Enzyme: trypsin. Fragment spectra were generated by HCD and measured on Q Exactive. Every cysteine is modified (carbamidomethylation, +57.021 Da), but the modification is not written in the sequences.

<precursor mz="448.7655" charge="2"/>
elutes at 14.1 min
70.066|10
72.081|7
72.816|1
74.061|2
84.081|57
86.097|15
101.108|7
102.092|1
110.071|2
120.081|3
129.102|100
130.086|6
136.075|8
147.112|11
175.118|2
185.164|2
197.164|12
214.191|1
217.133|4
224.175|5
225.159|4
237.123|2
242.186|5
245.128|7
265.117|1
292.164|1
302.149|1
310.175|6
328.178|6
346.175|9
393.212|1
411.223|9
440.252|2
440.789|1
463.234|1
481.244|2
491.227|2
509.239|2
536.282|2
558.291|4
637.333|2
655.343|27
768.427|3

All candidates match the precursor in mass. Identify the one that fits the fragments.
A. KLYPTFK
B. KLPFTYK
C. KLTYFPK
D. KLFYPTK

KLPFTYK, labeled B. Count the b and y ions that match: 5 for A, 8 for B, 5 for C and 5 for D.

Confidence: 99%
What each peak is:
129.102  y1-H2O
84.081  imm(K-NH3)
655.343  y5
86.097  imm(L/I)
147.112  y1
70.066  imm(P)
346.175  internal-PFT
411.223  y3
136.075  imm(Y)
101.108  a1
328.178  y5 2+
310.175  y2
130.086  y1-NH3
242.186  b2
224.175  b2-H2O
558.291  y4
225.159  b2-NH3
768.427  y6
120.081  imm(F)
637.333  y5-H2O
509.239  internal-PFTY
440.252  parent-NH3 2+
74.061  imm(T)
292.164  y2-H2O
214.191  a2
393.212  y3-H2O